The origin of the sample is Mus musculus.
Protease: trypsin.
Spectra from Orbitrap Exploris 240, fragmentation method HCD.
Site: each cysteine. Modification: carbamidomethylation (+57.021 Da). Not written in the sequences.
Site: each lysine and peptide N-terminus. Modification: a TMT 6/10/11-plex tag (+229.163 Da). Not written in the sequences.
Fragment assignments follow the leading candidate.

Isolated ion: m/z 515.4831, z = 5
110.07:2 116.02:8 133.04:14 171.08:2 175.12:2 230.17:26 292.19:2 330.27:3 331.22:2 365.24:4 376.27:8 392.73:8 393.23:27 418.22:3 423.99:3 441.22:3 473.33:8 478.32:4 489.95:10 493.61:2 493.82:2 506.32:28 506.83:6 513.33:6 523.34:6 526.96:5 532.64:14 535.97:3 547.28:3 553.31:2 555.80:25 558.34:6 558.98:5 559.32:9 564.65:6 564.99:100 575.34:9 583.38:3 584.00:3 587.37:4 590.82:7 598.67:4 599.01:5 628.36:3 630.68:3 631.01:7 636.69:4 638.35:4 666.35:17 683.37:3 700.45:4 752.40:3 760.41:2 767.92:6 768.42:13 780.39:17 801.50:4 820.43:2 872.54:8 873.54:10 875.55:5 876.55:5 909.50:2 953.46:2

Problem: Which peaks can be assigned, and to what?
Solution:
m/z 376.27: y1 +K
m/z 513.33: y2 +H
m/z 628.36: y3 +D
m/z 392.73: y4++ +R
m/z 555.80: y7++ +PND
m/z 489.95: y8+++ +K
m/z 532.64: y9+++ +Q
m/z 564.99: y10+++ +P
m/z 598.67: y11+++ +T
m/z 636.69: y12+++ +N
m/z 393.23: b1 +Y
m/z 506.32: b2 +L
m/z 666.35: b3 +C
m/z 780.39: b4 +N
m/z 547.28: y7-NH3++
m/z 365.24: a1
m/z 478.32: a2
m/z 638.35: a3
m/z 752.40: a4
m/z 583.38: internal PQK
m/z 909.50: internal PQKPND
m/z 110.07: imm H
m/z 133.04: imm C(cam)
m/z 230.17: whole tag
m/z 599.01: y11+++ iso1

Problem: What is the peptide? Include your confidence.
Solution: YLCNTPQKPNDRDHK (secure)

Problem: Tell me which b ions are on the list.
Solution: b1, b2, b3 and b4.

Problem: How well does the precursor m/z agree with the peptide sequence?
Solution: The theoretical m/z is 515.4831, which gives an error of +0.1 ppm.